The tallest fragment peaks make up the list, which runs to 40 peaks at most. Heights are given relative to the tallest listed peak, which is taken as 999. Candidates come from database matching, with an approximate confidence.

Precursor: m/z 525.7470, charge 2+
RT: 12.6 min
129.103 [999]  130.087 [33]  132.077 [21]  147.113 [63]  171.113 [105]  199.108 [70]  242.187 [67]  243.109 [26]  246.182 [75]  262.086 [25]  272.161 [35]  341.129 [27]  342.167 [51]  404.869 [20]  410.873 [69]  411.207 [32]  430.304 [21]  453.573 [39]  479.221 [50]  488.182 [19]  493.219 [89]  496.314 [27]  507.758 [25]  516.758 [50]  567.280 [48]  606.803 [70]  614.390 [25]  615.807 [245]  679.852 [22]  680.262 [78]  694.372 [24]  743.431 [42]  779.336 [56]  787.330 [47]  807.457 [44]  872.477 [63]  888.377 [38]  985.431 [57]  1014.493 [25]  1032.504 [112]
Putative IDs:
1. TGLVSEC(+57.02)ER [0.90]
Mods: carbamidomethylation on C7 | Theoretical neutral mass: 1049.4812 Da | Share of listed intensity explained: 6% | Measured neutral mass: 1049.479 Da | Order not shown by the fragments: T1-L3, S5-R9
Interpreted peaks:
129.103 [999](?)  130.087 [33](?)  132.077 [21](?)  147.113 [63](?)  171.113 [105](?)  199.108 [70](?)  242.187 [67](?)  243.109 [26](?)  246.182 [75](?)  262.086 [25](?)  272.161 [35](b_3)  341.129 [27](?)  342.167 [51](?)  404.869 [20](?)  410.873 [69](?)  411.207 [32](?)  430.304 [21](?)  453.573 [39](?)  479.221 [50](?)  488.182 [19](?)  493.219 [89](?)  496.314 [27](?)  507.758 [25](?)  516.758 [50](?)  567.280 [48](?)  606.803 [70](?)  614.390 [25](?)  615.807 [245](?)  679.852 [22](?)  680.262 [78](y_5)  694.372 [24](?)  743.431 [42](?)  779.336 [56](y_6)  787.330 [47](?)  807.457 [44](?)  872.477 [63](?)  888.377 [38](?)  985.431 [57](?)  1014.493 [25](?)  1032.504 [112](?)

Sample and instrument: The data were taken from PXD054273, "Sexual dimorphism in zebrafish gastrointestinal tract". This sample is of Danio rerio origin. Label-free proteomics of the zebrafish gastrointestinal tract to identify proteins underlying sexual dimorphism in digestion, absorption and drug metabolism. The sample: material: gastrointestinal tract. Digestion protease: trypsin. Data were collected with HCD fragmentation on Q Exactive HF.